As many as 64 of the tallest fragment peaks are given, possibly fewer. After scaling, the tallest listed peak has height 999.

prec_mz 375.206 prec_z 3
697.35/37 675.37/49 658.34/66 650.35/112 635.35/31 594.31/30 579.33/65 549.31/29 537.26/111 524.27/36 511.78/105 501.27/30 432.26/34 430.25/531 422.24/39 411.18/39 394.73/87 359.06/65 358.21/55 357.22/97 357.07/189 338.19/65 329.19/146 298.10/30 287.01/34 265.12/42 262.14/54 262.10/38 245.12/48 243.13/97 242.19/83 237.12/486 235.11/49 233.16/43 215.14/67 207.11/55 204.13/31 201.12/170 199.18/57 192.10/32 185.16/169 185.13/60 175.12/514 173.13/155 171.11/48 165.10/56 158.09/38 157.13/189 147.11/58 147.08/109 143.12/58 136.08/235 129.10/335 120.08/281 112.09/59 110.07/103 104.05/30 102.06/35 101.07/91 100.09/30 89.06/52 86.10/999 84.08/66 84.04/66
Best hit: GCHLLVATPGR (secure)
Molecular formula: C48H82N16O13S
Matched intensity: 37%
Bonds covered: 7 of 10
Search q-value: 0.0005
Precursor neutral mass: 1122.596 Da
Order taken from the database: G1-H3, P9-G10
Explained peaks:
86.10	immonium L/I
110.07	immonium H
112.09	immonium R-17
158.09	y1-17
165.10	y3^2
175.12	y1
207.11	y4-17^2
298.10	b3
329.19	y3
357.22	y7^2
411.18	b4
430.25	y4
501.27	y5
524.27	b5

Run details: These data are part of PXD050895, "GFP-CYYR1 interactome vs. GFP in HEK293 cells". Species sampled: Homo sapiens. Conditions of this sample: strain: HEK293; material: cell lysate; extract: GFP-Trap affinity pull-down. Enzyme used for proteolysis: trypsin. Note that the data were acquired on Q Exactive HF-X with HCD fragmentation.